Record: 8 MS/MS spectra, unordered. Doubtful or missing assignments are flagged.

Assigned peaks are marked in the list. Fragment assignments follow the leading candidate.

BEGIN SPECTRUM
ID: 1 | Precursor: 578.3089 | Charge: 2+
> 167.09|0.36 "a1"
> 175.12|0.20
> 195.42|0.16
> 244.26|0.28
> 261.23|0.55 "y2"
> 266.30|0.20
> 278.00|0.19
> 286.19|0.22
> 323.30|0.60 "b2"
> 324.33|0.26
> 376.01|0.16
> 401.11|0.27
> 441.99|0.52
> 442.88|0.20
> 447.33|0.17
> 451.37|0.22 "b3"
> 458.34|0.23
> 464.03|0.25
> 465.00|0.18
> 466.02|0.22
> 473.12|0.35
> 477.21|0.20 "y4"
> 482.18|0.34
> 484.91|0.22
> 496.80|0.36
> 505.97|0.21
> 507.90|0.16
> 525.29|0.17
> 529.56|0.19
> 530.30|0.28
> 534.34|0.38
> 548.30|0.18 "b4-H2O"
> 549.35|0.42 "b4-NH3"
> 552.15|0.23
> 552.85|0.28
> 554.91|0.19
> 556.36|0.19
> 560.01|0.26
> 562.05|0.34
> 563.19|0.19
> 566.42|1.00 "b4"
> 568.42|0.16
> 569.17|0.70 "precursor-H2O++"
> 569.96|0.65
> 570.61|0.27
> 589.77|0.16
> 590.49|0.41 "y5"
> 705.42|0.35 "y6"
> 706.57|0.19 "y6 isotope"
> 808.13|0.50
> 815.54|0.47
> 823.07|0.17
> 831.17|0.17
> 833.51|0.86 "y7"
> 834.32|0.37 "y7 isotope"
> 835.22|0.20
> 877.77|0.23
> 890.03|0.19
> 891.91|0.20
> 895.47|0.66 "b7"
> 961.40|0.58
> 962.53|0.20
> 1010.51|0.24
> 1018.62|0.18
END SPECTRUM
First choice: [Carbamidomethyl]-HKKDISENK
Conf.: highly likely

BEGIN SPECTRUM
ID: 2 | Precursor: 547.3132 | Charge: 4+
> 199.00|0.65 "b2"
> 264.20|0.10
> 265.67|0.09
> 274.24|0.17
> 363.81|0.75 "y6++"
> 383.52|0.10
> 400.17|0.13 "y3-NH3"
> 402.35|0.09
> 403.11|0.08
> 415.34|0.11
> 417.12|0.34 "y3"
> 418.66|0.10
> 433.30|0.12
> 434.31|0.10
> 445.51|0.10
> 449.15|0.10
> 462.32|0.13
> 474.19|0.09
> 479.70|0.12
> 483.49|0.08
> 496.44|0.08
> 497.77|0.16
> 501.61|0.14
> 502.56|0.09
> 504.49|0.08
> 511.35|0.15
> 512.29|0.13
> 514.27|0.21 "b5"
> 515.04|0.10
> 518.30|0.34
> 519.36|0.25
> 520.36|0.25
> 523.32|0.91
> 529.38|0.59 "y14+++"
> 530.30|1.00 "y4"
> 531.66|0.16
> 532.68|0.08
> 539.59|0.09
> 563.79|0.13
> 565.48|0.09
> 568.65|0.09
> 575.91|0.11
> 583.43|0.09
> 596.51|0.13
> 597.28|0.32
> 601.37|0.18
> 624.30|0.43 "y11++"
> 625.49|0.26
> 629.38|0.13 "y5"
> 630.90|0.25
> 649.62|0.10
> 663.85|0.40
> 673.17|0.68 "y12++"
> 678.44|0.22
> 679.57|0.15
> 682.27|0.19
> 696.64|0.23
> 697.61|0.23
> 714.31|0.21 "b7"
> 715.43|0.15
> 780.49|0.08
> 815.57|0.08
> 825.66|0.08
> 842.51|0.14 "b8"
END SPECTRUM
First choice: TPTTLSIKPLGAIS[Phospho]PVLNRK
Conf.: about even

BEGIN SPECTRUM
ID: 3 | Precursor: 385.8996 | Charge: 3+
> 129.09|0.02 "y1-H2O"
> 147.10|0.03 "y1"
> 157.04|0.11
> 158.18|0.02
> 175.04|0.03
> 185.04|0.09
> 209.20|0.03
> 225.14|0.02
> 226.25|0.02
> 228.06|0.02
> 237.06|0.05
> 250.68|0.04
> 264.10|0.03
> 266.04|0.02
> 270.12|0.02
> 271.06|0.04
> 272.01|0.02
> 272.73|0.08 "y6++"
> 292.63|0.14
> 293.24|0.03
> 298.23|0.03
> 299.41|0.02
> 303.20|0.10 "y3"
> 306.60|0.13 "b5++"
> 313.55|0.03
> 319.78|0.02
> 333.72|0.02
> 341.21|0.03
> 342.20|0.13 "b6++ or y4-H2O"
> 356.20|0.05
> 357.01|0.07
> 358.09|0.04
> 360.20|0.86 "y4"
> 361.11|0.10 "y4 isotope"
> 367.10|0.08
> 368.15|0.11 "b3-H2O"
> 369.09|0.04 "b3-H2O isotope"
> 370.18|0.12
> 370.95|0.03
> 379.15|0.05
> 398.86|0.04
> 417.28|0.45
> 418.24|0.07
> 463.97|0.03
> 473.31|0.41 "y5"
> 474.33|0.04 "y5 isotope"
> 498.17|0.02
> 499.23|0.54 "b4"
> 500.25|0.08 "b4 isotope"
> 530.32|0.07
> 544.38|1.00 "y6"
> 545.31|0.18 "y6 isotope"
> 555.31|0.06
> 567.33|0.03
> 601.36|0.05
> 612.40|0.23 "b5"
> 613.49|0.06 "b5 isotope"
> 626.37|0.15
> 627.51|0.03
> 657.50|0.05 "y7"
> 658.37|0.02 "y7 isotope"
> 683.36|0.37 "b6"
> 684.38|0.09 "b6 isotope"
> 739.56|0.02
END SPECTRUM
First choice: [Carbamidomethyl]-GDRLIAIGGVK
Conf.: more likely than not

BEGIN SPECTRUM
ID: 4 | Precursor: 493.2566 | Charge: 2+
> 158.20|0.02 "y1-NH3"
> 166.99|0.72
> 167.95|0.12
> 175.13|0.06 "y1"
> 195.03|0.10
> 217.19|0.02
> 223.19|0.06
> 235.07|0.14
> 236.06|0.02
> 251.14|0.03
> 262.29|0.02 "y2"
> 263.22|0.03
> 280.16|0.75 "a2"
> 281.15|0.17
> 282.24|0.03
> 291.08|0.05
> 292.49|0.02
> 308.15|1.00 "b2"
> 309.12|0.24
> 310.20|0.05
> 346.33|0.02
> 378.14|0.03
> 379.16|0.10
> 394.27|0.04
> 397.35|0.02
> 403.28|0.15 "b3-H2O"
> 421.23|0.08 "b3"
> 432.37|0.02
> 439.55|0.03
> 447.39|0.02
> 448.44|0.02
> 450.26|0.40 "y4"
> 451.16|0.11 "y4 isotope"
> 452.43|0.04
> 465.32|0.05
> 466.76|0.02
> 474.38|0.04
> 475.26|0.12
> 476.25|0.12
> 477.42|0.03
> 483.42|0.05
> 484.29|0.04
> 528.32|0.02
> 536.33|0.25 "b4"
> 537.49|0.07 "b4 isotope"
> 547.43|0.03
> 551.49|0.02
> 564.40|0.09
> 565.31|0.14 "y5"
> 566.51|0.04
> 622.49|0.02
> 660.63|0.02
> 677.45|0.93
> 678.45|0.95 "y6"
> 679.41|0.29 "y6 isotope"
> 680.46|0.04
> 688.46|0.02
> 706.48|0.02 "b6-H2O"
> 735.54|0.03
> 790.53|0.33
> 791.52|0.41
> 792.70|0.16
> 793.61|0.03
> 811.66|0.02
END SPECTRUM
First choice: [Carbamidomethyl]-LHLDSTSR
Conf.: less likely
Other candidates: [Carbamidomethyl]-LHLSDTSR (less likely)

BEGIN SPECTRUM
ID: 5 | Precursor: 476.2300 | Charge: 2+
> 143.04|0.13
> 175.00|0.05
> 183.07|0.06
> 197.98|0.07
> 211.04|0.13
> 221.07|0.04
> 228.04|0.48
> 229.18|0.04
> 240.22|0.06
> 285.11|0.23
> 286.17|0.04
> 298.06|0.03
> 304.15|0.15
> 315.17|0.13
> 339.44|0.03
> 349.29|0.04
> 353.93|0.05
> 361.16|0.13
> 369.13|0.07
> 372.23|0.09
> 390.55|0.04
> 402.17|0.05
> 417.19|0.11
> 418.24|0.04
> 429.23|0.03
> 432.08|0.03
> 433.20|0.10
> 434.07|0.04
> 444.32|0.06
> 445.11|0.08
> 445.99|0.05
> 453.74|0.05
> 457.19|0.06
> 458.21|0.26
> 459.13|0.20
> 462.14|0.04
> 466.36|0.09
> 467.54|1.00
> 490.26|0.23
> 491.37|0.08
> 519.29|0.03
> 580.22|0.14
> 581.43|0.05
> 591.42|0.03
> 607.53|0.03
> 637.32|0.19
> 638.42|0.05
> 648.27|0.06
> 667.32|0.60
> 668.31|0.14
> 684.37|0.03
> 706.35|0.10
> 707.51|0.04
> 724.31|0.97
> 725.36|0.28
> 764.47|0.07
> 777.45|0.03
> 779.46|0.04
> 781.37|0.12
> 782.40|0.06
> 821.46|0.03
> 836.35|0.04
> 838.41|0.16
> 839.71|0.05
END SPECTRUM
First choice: unknown

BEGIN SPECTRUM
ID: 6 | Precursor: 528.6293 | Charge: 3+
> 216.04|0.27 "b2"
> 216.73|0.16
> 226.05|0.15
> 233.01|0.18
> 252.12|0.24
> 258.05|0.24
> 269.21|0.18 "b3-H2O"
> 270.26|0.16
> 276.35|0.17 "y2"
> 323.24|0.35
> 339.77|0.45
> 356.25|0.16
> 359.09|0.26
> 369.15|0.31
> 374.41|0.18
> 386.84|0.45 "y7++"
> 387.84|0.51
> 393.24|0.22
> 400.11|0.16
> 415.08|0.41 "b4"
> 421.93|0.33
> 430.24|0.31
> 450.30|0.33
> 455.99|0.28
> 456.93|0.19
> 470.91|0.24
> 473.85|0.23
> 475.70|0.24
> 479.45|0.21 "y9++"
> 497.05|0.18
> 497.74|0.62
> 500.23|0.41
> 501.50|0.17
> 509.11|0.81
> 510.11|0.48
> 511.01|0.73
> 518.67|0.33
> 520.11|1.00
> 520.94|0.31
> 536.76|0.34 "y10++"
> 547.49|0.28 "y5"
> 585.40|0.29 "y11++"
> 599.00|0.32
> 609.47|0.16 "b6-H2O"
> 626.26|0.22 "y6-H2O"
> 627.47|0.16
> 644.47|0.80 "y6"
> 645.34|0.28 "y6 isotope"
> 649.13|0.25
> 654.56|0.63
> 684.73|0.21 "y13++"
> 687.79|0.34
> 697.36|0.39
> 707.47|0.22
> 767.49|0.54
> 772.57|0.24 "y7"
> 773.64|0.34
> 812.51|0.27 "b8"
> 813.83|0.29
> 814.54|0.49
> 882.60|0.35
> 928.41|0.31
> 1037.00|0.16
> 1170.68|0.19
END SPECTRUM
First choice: SKAKPN[Deamidated]GKKPAAEEK
Conf.: highly likely

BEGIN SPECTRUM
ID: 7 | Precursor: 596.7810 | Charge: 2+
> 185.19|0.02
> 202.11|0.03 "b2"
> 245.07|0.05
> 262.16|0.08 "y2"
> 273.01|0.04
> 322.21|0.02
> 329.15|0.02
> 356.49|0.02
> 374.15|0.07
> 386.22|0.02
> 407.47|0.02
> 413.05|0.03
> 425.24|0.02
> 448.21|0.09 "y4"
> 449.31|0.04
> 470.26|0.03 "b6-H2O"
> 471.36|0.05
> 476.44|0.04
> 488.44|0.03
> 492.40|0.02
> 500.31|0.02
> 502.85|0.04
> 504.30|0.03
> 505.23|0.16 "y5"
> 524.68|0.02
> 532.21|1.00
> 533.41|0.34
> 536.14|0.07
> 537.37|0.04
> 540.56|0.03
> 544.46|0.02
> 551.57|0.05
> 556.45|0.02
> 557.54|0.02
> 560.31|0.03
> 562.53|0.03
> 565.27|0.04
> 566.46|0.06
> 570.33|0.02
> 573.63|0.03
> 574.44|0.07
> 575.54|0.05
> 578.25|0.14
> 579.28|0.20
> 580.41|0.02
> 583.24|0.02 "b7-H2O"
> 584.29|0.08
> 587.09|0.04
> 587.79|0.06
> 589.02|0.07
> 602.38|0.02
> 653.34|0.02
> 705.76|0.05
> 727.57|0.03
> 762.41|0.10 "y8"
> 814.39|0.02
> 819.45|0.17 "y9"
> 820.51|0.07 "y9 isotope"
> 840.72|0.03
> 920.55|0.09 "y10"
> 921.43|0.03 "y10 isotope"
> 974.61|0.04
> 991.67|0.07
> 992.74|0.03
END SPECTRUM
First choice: [Carbamidomethyl]-SGATGGLSGGESR
Conf.: highly likely

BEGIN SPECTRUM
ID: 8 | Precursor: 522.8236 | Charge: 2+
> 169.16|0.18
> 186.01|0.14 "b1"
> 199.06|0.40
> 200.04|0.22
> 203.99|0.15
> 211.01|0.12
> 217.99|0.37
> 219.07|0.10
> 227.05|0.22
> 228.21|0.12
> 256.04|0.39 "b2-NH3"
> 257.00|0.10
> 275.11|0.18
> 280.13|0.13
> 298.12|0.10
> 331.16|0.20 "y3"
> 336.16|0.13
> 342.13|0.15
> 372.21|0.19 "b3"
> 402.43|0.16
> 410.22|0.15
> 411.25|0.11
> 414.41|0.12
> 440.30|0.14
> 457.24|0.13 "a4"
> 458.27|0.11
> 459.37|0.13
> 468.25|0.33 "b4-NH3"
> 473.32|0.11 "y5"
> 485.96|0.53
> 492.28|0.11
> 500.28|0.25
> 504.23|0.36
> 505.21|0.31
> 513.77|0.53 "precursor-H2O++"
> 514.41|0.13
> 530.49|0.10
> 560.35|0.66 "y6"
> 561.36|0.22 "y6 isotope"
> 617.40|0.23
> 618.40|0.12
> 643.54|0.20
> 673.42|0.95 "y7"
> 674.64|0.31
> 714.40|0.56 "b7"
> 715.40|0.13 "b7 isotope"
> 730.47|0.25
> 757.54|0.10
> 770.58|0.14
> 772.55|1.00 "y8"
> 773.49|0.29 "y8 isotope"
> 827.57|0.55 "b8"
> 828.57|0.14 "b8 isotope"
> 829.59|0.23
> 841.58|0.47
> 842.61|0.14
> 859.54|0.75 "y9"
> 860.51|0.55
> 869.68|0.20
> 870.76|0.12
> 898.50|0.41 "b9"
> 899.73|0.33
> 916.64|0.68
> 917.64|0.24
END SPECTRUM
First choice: [Carbamidomethyl]-KSVLSAALAK
Conf.: highly likely

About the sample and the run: The origin of the sample is Mus musculus. The proteins were cleaved with trypsin. The mass spectrometer used for acquisition was LTQ Orbitrap. MS2 resolution: low (0.5 m/z tolerance).